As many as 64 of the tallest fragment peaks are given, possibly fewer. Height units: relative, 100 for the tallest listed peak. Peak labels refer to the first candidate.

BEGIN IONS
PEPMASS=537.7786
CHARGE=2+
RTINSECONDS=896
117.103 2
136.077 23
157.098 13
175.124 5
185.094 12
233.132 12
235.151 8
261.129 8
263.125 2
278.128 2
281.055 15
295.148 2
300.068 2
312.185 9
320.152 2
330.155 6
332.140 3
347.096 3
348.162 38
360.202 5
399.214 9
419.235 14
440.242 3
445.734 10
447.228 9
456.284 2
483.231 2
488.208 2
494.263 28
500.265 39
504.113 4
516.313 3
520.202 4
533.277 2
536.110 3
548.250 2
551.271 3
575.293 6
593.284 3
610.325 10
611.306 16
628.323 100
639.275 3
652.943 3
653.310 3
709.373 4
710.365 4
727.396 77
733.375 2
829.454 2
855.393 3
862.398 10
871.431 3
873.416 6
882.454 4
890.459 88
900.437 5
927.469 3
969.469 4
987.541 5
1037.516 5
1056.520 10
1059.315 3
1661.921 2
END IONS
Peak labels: 136.08 is Imm-Y, 157.10 is a2, 175.12 is y1, 185.09 is b2, 233.13 is PY-CO internal, 261.13 is PY internal, 295.15 is y2-NH3, 312.19 is y2, 330.16 is b3-H2O, 348.16 is b3, 399.21 is y3, 419.24 is a4, 445.73 is y7²⁺, 447.23 is b4, 483.23 is y4-NH3, 494.26 is y8²⁺, 500.27 is y4, 575.29 is b5, 610.33 is y5-H2O, 611.31 is y5-NH3, 628.32 is y5, 709.37 is y6-H2O, 710.37 is y6-NH3, 727.40 is y6, 873.42 is y7-NH3, 890.46 is y7, 900.44 is b8
Top hit: SPYVQTSHR
Confidence: 99%
Elemental formula: C46H71N15O15 | Monoisotopic mass: 1073.5254 Da | Precursor error: +16.0 ppm | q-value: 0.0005 | Observed mass: 1073.543 Da

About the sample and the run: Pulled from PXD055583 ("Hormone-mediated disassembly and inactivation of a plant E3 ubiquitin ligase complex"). Source species: Arabidopsis thaliana. The proteins underwent trypsin digestion. MS used: TripleTOF 5600.